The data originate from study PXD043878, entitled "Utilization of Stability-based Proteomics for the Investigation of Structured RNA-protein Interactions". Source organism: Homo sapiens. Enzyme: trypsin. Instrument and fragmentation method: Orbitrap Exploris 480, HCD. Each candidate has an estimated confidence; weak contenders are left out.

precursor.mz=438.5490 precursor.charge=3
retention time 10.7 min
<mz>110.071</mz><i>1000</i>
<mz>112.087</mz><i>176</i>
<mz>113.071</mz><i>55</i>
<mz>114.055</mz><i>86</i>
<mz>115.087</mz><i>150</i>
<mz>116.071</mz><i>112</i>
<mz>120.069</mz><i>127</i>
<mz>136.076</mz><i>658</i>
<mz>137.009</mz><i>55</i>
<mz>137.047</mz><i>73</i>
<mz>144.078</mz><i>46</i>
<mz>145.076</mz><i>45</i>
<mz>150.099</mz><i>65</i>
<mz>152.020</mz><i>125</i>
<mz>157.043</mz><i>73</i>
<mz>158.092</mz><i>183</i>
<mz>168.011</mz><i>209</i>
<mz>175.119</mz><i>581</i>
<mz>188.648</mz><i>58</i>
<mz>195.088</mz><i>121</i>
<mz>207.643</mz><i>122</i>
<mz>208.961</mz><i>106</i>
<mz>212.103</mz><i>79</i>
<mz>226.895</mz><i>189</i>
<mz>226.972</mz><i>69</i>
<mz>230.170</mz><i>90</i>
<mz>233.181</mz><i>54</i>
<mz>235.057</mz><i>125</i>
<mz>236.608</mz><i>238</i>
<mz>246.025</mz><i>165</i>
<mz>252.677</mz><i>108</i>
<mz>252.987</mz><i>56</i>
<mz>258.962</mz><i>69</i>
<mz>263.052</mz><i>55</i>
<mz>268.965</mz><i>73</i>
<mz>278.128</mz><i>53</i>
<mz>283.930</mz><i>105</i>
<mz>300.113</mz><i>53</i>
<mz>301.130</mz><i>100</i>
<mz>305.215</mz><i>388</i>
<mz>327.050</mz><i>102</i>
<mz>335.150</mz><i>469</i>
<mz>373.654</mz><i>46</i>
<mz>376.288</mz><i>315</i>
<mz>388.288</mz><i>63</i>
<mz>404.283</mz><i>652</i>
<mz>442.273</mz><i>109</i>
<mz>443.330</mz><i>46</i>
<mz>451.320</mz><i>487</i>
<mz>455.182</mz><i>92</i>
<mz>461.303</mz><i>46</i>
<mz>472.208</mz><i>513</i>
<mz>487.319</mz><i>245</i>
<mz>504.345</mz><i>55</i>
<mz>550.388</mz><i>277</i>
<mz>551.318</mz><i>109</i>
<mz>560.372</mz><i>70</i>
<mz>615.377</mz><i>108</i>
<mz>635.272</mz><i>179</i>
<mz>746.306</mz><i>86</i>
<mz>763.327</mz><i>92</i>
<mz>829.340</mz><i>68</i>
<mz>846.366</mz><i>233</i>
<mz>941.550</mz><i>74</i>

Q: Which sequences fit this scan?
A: [TMTpro]-VM[Oxidation]QYHGCR
Confidence: 99%
Other contenders: none found

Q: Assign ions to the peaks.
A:
110.07 → imm. H
112.09 → imm. R-NH3
136.08 → imm. Y
158.09 → y(1)-NH3
175.12 → y(1)
195.09 → int HG
236.61 → y(4)++
278.13 → y(2)
301.13 → int YH
305.22 → whole tag
335.15 → y(3)
373.65 → y(6)-NH3++
376.29 → a(1)
404.28 → b(1)
455.18 → y(4)-NH3
472.21 → y(4)
487.32 → b(2)-CH4SO
551.32 → b(2)
615.38 → b(3)-CH4SO
635.27 → y(5)
746.31 → y(6)-NH3
763.33 → y(6)
846.37 → y(7)-CH4SO

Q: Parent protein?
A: Exosome complex component 10 (EXOSC10, Q01780), residues 87 to 94.

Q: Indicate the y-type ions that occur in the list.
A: y1, y2, y3, y4, y5 and y6.

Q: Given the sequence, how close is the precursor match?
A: Error -6.8 ppm vs. calculated m/z 438.5520.